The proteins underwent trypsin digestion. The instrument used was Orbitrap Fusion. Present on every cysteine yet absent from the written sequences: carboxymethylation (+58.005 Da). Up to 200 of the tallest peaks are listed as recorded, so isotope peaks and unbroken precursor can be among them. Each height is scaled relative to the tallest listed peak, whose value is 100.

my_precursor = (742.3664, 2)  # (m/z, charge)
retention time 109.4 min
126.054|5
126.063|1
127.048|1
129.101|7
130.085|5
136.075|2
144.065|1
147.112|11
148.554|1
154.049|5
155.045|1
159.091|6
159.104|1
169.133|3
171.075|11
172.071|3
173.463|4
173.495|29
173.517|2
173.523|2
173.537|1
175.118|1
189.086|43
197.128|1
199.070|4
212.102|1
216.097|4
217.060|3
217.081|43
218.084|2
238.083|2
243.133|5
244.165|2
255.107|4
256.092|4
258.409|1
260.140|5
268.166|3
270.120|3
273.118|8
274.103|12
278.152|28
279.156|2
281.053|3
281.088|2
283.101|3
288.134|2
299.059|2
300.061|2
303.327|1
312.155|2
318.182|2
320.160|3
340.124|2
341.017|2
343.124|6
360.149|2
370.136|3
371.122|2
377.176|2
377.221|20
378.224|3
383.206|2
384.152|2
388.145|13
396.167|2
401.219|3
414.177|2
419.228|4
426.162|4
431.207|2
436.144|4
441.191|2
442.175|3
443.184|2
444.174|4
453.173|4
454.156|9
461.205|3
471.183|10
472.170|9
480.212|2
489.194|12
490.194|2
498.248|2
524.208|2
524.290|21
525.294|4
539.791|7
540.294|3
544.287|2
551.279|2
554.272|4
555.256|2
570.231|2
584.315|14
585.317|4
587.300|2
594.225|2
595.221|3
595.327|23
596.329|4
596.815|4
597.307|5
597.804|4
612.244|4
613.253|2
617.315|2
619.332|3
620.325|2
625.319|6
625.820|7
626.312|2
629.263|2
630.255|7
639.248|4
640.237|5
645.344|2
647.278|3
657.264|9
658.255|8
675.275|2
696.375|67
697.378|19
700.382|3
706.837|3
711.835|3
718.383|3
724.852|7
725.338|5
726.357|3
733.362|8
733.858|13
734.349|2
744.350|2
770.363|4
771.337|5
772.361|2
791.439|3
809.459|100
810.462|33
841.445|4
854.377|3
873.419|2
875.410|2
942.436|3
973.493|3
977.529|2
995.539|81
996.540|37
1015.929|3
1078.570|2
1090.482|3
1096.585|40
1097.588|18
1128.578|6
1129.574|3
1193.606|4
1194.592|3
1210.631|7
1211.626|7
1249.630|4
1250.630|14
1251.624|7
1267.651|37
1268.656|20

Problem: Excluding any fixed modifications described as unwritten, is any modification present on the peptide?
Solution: Modifications to report: none.

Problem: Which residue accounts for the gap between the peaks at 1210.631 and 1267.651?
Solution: Observed difference: 57.020. Matching residue: glycine (G). Residue mass: 57.021.

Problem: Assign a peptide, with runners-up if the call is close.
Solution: SEGNTWLTAFVMK
Chance of being right: 99%

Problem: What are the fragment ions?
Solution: 147.112 = y1 | 278.152 = y2 | 377.221 = y3 | 524.290 = y4 | 595.327 = y5 | 696.375 = y6 | 809.459 = y7 | 995.539 = y8 | 1096.585 = y9 | 1210.631 = y10 | 1267.651 = y11 | 217.081 = b2 | 274.103 = b3 | 388.145 = b4 | 489.194 = b5 | 675.275 = b6 | 129.101 = y1-H2O | 130.085 = y1-NH3 | 977.529 = y8-H2O | 1078.570 = y9-H2O | 539.791 = y9-H2O²⁺ | 1193.606 = y10-NH3 | 596.815 = y10-H2O²⁺ | 597.307 = y10-NH3²⁺ | 1249.630 = y11-H2O | 1250.630 = y11-NH3 | 625.319 = y11-H2O²⁺ | 625.820 = y11-NH3²⁺ | 199.070 = b2-H2O | 256.092 = b3-H2O | 370.136 = b4-H2O | 371.122 = b4-NH3 | 471.183 = b5-H2O | 472.170 = b5-NH3 | 657.264 = b6-H2O | 771.337 = b7-NH3 | 942.436 = b9-H2O | 1090.482 = b10-NH3 | 189.086 = a2 | 360.149 = a4 | 647.278 = a6 | 733.362 = precursor-H2O²⁺ | 733.858 = precursor-NH3²⁺ | 172.071 = internal GN | 216.097 = internal NT | 255.107 = internal GNT-H2O | 260.140 = internal TW-CO | 273.118 = internal GNT | 288.134 = internal TW | 318.182 = internal AFV | 320.160 = internal TAF | 383.206 = internal TWL-H2O | 401.219 = internal TWL | 419.228 = internal TAFV | 159.091 = imm W | 218.084 = b2 13C | 279.156 = y2 13C | 378.224 = y3 13C | 490.194 = b5 13C | 525.294 = y4 13C | 540.294 = y9-H2O²⁺ 13C | 596.329 = y5 13C | 597.804 = y10-NH3²⁺ 13C | 697.378 = y6 13C | 810.462 = y7 13C | 996.540 = y8 13C | 1097.588 = y9 13C | 1211.626 = y10 13C | 1251.624 = y11-NH3 13C | 1268.656 = y11 13C

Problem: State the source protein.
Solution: Alpha-2-macroglobulin (A2M, A0A8D1JCS4), residues 1088 to 1100; it is shared, with other genes numbering 11.